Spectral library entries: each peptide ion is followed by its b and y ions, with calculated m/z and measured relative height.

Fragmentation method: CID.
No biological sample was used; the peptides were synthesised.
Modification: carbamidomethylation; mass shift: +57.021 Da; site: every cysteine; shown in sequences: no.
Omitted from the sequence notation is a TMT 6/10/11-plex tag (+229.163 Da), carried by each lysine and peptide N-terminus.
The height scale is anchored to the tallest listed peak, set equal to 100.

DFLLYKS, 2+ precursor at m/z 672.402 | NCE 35
999.6076  29 <y6>, 881.4970  18 <b5>, 852.5392  22 <y5>, 739.4551  37 <y4>, 718.4337  34 <b4>,
626.3711  41 <y3>, 619.8811  100 <b6^2>, 605.3496  53 <b3>, 492.2656  28 <b2>, 463.3078  20 <y2>,
345.1971  33 <b1>

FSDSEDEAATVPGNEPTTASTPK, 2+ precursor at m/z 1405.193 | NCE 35
1899.9861  6 <y17>, 1778.7919  8 <b15>, 1770.9435  4 <y16>, 1699.9064  5 <y15>, 1649.7493  2 <b14>,
1628.8693  8 <y14>, 1535.7063  1 <b13>, 1527.8217  8 <y13>, 1428.7532  100 <y12>, 1381.6321  35 <b11>,
1331.7004  4 <y11>, 1282.5636  22 <b10>, 1274.6790  2 <y10>, 1181.5160  22 <b9>, 1160.6360  4 <y9>,
1110.4789  14 <b8>, 1039.4418  12 <b7>, 1031.5934  24 <y8>, 910.3992  25 <b6>, 833.4930  5 <y6>,
795.3722  4 <b5>, 732.4453  5 <y5>, 666.3297  2 <b4>, 661.4082  6 <y4>, 579.2976  16 <b3>,
574.3762  3 <y3>, 473.3285  15 <y2>, 464.2707  1 <b2>

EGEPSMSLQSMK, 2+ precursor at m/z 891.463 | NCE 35
1423.7123  17 <y11>, 1406.6493  8 <b11>, 1366.6908  3 <y10>, 1275.6089  8 <b10>, 1237.6482  100 <y9>,
1188.5768  17 <b9>, 1140.5955  5 <y8>, 1060.5182  9 <b8>, 1053.5634  9 <y7>, 947.4341  10 <b7>,
922.5229  21 <y6>, 860.4022  17 <b6>, 835.4909  14 <y5>, 729.3616  9 <b5>, 722.4068  15 <y4>,
712.3597  1 <y11^2>, 642.3297  3 <b4>, 619.3278  3 <y9^2>, 594.3483  26 <y3>, 545.2769  82 <b3>,
507.3162  11 <y2>, 416.2343  15 <b2>, 376.2757  16 <y1>, 359.2128  16 <b1>

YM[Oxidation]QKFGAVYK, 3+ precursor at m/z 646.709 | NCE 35
766.4661  50 <y5>, 700.3940  100 <b8^2>, 668.3275  100 <b3>, 615.3413  100 <b6^2>, 539.3391  100 <y2>

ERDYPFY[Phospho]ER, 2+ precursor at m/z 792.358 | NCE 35
1409.5977  14 <b8>, 1280.5551  2 <b7>, 1225.5038  3 <y8>, 1069.4027  8 <y7>, 1037.5254  3 <b6>,
954.3757  95 <y6>, 705.3024  6 <b8^2>, 694.2596  4 <y4>, 640.7811  2 <b7^2>, 630.3409  100 <b3>,
613.2555  8 <y8^2>, 547.1912  2 <y3>, 515.3139  7 <b2>, 359.2128  5 <b1>

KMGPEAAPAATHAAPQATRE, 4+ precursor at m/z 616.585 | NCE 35
1143.6597  5 <b7>, 980.4908  3 <y9>, 881.9874  4 <b14^2>, 846.4688  2 <b13^2>, 844.9212  15 <y17^2>,
843.4319  31 <y8>, 772.3948  37 <y7>, 742.4208  67 <b11^2>, 731.8735  2 <y15^2>, 720.7261  9 <b18^3>,
701.3577  78 <y6>, 696.3549  1 <y14^2>, 691.8970  34 <b10^2>, 687.0435  2 <b17^3>, 663.3644  3 <b16^3>,
660.8364  2 <y13^2>, 656.3784  20 <b9^2>, 620.8599  1 <b8^2>, 604.3049  3 <y5>, 588.3273  89 <b14^3>,
587.4281  2 <b1>, 582.6237  1 <y18^3>, 576.7914  1 <y11^2>, 572.3334  22 <b7^2>, 564.6483  100 <b13^3>,
541.2729  51 <y10^2>, 536.8149  7 <b6^2>, 501.2964  4 <b5^2>, 490.7491  12 <y9^2>, 476.2463  2 <y4>,
405.2092  1 <y3>, 388.2487  1 <b3^2>, 359.7379  1 <b2^2>, 351.1825  3 <y6^2>

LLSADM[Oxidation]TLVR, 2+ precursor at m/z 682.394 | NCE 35
1021.5347  17 <y9>, 908.4506  17 <y8>, 729.4344  100 <b5>, 635.3545  50 <y5>, 456.3383  17 <b2>,
343.2543  33 <b1>

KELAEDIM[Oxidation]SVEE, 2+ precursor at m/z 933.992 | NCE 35
1404.7809  4 <b8>, 1257.7455  15 <b7>, 1144.6614  26 <b6>, 1029.6345  9 <b5>, 900.5919  9 <b4>,
860.4656  100 <b11^2>, 829.5547  7 <b3>, 795.9443  41 <b10^2>, 746.4101  37 <b9^2>, 723.3229  4 <y6>,
716.4707  9 <b2>, 702.8941  22 <b8^2>, 629.3764  24 <b7^2>, 610.2389  2 <y5>, 587.4281  4 <b1>,
572.8344  50 <b6^2>

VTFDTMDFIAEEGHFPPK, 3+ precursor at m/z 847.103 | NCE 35
1685.7930  10 <b13>, 1628.7715  6 <b12>, 1500.8048  3 <y11>, 1499.7290  5 <b11>, 1370.6864  5 <b10>,
1299.6493  11 <b9>, 1240.6523  3 <y9>, 1186.5652  9 <b8>, 1169.6152  2 <y8>, 1106.0352  6 <y17^2>,
1055.5112  2 <y16^2>, 1040.5726  11 <y7>, 1039.4967  18 <b7>, 1033.9902  3 <b16^2>, 985.4638  100 <b15^2>,
924.4698  11 <b6>, 911.9296  97 <b14^2>, 793.4293  3 <b5>, 750.9061  9 <y11^2>, 717.4497  32 <y4>,
692.3817  13 <b4>, 677.3718  1 <y10^2>, 620.8298  2 <y9^2>, 585.3113  2 <y8^2>, 577.3547  2 <b3>,
570.3813  97 <y3>, 520.7900  3 <y7^2>, 473.3285  14 <y2>, 456.2687  2 <y6^2>, 430.2863  1 <b2>,
427.7579  2 <y5^2>, 376.2757  47 <y1>, 359.2285  2 <y4^2>, 329.2386  2 <b1>, 285.6943  4 <y3^2>